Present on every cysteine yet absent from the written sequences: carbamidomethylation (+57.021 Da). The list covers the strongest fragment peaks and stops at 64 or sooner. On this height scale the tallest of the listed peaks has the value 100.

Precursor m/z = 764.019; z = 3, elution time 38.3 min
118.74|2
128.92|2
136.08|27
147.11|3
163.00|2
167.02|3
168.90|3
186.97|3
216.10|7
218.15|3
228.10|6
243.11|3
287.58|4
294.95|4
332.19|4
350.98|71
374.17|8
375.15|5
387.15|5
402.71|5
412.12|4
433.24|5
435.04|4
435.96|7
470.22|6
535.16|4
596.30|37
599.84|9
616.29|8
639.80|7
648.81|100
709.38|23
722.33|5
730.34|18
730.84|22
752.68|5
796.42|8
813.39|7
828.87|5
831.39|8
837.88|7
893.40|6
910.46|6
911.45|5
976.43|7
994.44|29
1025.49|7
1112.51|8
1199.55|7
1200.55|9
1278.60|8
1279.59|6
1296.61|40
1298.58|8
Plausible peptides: {"SSAQ[Deamidated]LQTNYPSSDNSLYTNAK": "55%", "SSAQLQ[Deamidated]TNYPSSDNSLYTNAK": "40%"}
Precursor neutral mass: 2289.035 Da
What each peak is, assuming the first: y1+ (147.11) | y2+ (218.15) | y3+ (332.19) | y4+ (433.24) | y5+ (596.30) | y6+ (709.38) | y7+ (796.42) | y8+ (910.46) | y9+ (1025.49) | y10+ (1112.51) | y11+ (1199.55) | y12+ (1296.61) | y12++ (648.81) | y13++ (730.34) | y15++ (837.88) | b4+ (375.15) | b6+ (616.29) | b8+ (831.39) | b9+ (994.44) | y12-H2O+ (1278.60) | y12-NH3+ (1279.59) | y12-H2O++ (639.80) | y15-H2O++ (828.87) | y16-NH3++ (893.40) | b3-H2O+ (228.10) | b5-H2O+ (470.22) | b9-H2O+ (976.43) | int TN (216.10) | int PSSD (387.15) | imm Y (136.08) | y13++ 13C (730.84) | y11+ 13C (1200.55)

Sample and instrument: Taxon: Homo sapiens. Protease for the digest: trypsin. The fragments were produced by HCD.